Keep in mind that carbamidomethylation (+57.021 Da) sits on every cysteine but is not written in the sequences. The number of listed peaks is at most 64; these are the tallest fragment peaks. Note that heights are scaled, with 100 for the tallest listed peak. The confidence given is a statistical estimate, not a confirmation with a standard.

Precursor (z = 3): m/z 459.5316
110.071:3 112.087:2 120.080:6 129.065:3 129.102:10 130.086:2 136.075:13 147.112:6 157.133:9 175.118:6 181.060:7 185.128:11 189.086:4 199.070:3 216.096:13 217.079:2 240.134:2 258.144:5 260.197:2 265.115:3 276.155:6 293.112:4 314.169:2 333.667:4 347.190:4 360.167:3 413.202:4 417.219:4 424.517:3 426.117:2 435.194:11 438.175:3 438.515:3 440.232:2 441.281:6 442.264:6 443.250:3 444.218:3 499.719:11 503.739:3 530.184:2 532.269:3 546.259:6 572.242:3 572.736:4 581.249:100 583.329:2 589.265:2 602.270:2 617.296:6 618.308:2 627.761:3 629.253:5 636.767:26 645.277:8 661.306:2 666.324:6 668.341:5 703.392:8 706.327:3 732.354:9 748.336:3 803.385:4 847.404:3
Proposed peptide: SQYEVMAEQNR, carrying a sodium ion in place of a proton (+21.982 Da) at an undetermined site
Confidence in the match: 90%
From protein: Keratin, type I cytoskeletal 19 (KRT19, P08727)
Location: 254-264
Species: Homo sapiens
Precursor neutral mass: 1375.573 Da
Peak identities: 581.249 y9++, 636.767 y10-NH3++, 216.096 b2+, 136.075 imm(Y), 499.719 y8++, 645.277 y10++, 546.259 y4+, 175.118 y1+, 617.296 y5+, 629.253 b5+, 572.736 y9-NH3++, 417.219 y3+, 847.404 y7+, 748.336 y6+, 572.242 y9-H2O++, 199.070 b2-NH3+, 530.184 b4+, 112.087 imm(R-NH3)

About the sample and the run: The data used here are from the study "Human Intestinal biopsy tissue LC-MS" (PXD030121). The sample under study is from Homo sapiens. Sample conditions: material: colon biopsy tissue; clinical group: severe ulcerative colitis; treatment: none (no infliximab history). Protein digestion was performed with trypsin. The instrument was Orbitrap Exploris 480, and the fragmentation method was HCD.